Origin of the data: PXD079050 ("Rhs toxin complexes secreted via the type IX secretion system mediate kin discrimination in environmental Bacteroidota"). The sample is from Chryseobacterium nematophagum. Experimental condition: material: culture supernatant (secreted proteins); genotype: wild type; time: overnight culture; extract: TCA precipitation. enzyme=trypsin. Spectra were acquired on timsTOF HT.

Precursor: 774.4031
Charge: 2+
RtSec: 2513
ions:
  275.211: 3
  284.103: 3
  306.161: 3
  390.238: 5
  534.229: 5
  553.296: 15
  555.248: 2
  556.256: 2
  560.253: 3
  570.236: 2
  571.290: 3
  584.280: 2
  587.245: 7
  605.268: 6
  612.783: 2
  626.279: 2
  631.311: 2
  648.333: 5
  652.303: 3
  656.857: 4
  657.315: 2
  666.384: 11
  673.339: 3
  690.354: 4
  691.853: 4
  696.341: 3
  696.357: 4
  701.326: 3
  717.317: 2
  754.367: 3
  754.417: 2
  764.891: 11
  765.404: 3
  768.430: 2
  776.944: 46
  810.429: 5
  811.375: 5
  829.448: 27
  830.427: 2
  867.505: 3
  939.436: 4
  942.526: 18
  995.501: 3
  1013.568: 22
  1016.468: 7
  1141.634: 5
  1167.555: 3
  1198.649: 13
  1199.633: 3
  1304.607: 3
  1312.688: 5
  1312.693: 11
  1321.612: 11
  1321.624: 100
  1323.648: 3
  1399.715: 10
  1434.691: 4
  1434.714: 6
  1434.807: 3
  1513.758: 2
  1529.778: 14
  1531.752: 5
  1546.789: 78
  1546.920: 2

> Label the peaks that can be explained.
306.161: y2, 696.357: y5, 811.375: y6, 939.436: y7, 1167.555: y9, 584.280: y9++, 612.783: y10++, 1321.624: y11, 1434.714: y12, 1304.607: y11-NH3, 652.303: y11-H2O++, 765.404: precursor-H2O++, 626.279: int(PGDLQD)

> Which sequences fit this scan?
LLPGDLQDKFDMR [0.99]

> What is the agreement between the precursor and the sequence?
The theoretical m/z is 774.3980, which gives an error of +6.6 ppm.

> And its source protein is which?
SDR family oxidoreductase (D1632_04455, A0A3M7LD36), residues 209 to 221.